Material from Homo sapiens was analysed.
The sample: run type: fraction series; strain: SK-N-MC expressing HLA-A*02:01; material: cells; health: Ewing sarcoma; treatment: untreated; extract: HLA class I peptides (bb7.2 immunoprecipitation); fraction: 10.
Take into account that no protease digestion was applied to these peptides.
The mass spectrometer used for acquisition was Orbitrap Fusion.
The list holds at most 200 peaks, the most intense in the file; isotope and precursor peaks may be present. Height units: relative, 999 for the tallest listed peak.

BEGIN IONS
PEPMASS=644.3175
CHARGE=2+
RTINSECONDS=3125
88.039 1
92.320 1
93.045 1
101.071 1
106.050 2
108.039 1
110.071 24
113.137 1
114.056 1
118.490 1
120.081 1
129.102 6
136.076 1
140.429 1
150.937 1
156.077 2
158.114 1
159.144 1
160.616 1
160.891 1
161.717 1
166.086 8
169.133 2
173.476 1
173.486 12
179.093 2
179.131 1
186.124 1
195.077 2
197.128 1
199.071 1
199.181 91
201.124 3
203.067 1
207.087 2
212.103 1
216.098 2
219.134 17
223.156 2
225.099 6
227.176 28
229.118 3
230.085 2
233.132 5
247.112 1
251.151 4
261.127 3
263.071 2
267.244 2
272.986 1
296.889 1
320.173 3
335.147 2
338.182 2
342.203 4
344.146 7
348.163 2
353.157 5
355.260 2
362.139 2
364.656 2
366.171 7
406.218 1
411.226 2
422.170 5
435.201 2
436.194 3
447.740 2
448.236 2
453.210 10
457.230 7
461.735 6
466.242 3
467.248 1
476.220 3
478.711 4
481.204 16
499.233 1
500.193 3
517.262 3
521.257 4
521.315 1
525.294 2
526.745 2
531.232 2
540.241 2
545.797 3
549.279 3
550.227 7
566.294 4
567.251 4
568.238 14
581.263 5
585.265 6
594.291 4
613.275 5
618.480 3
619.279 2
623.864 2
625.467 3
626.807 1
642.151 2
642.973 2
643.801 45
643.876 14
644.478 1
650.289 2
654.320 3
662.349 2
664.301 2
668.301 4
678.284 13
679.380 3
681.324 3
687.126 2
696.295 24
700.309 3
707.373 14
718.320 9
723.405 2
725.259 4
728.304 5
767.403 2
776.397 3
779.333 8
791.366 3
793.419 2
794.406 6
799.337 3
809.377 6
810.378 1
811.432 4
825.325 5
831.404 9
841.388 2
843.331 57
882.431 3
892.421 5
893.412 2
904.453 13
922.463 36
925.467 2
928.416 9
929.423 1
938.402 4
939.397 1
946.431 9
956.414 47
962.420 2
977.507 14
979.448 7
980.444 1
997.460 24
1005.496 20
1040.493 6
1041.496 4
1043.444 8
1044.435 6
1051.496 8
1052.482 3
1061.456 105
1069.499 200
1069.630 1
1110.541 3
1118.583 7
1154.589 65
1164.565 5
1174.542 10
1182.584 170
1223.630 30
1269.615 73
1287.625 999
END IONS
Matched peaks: y1 (106.05); y2 (219.13); y3 (366.17); y5 (581.26); y6 (718.32); y7 (831.40); y8 (946.43); y9 (1061.46); y9 2+ (531.23); y10 (1174.54); b2 (227.18); b3 (342.20); b4 (457.23); b6 (707.37); b7 (794.41); b8 (922.46); b8 2+ (461.74); b9 (1069.50); b10 (1182.58); y1-H2O (88.04); y2-H2O (201.12); y3-H2O (348.16); y4-H2O (476.22); y5-CH4SO (517.26); y6-CH4SO (654.32); y6-H2O (700.31); y7-CH4SO (767.40); y8-CH4SO (882.43); y8-H2O (928.42); y9-CH4SO (997.46); y9-H2O (1043.44); y9-NH3 (1044.44); y9-CH4SO 2+ (499.23); y10-CH4SO (1110.54); b7-H2O (776.40); b8-H2O (904.45); b9-CH4SO (1005.50); b9-H2O (1051.50); b9-NH3 2+ (526.75); b10-CH4SO (1118.58); b10-H2O (1164.57); a2 (199.18); a6 (679.38); a10 (1154.59); precursor (1287.63); internal LHS-H2O (320.17); internal HSQ-H2O (335.15); internal LHS (338.18); internal IDD (344.15); internal HSQ (353.16); internal DLHS (453.21); internal LHSQ (466.24); internal DDLH (481.20); internal HSQM(ox) (500.19); Q immonium (101.07); H immonium (110.07); internal LHSQ isotope (467.25); y8-H2O isotope (929.42)
Top hit: LIDDLHSQM(ox)LS
Confidence: 99%
Lower-ranked matches: n/a
Mods: oxidation on M9; Formula: C54H90N14O20S; Theoretical neutral mass: 1286.6177 Da; Matched intensity: 77%; Bond coverage: 10 of 10; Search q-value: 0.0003; Protein: Myocardin-related transcription factor A (MRTFA, Q969V6); Location: 839-849; Protein's organism: Homo sapiens; Observed mass: 1286.620 Da
Further peaks fit a co-eluting peptide: VM(ox)DSDTTGKLGF (2+, m/z 643.80): y1 (166.09); b2 (247.11); b3 (362.14); y7 (723.41); y9 (925.47); y10 (1040.49)